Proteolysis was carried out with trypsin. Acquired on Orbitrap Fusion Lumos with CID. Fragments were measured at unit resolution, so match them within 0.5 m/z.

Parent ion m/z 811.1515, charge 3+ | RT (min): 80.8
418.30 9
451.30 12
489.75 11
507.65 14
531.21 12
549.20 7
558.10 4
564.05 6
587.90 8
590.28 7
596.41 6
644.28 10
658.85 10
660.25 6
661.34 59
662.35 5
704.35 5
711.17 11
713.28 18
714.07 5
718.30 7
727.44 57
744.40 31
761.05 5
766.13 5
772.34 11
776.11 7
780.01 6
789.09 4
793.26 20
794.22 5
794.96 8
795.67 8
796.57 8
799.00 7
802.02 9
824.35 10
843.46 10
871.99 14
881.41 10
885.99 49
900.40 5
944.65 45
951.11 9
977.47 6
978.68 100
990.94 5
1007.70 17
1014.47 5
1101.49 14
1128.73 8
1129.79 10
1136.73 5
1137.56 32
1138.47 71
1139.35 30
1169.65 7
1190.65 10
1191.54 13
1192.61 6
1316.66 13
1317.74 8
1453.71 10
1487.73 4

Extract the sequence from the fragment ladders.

Neutral mass 2430.433 Da (precursor m/z 811.1515, 3+).

y ladder (C-terminus first), start = water + proton (19.018):
y1 451.30: +432.28 = K(+304.21)
y3 661.34: +210.04 = a mass that would fit L/I + P
y4 824.35: +163.01 = Y
y5 881.41: +57.06 = G
y6 978.68: +97.27 = P
y ion 1487.73: +509.05 = an open gap
Gap between the last y ion and the whole peptide (MH+): 943.71 = an open gap

We read the b series from the N-terminus, starting from a proton (1.007):
b1 418.30: +417.29 = L/I with the terminal +304.21
b2 531.21: +112.91 = L/I
b4 772.34: +241.13 = a mass that would fit L/I + Q
b5 843.46: +71.12 = A
b6 944.65: +101.19 = T
b8 1169.65: +225.00 = a mass that would fit P + Q
b9 1316.66: +147.01 = F
b10 1453.71: +137.05 = H

These singly charged ions give only part of the sequence: [+304.2071]-LL[241.13]AT[225.00]FHPGY[210.04]K[+304.2071]. Mass does not tell L from I, so L stands for either.

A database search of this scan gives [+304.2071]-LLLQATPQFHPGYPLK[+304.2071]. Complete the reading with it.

The gap of 241.13 is LQ, calculated 241.143.
The gap of 225.00 is PQ, calculated 225.111.
The gap of 210.04 is PL, calculated 210.137.
The whole peptide comes to 2430.428 Da, against 2430.433 measured.

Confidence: 0.99
Peak labels:
418.30: b1
451.30: y1
489.75: y6(2+)
531.21: b2
644.28: b3 or y3-17
658.85: b9(2+)
661.34: y3
662.35: y3 13C
718.30: b10-18(2+)
727.44: b10(2+)
744.40: y10(2+)
772.34: b4
776.11: b11(2+)
794.96: y11(2+)
824.35: y4
843.46: b5
881.41: y5
885.99: b13(2+)
944.65: b6
951.11: y14(2+)
978.68: y6
990.94: b15(2+)
1007.70: y15(2+)
1169.65: b8
1316.66: b9
1317.74: b9 13C
1453.71: b10
1487.73: y10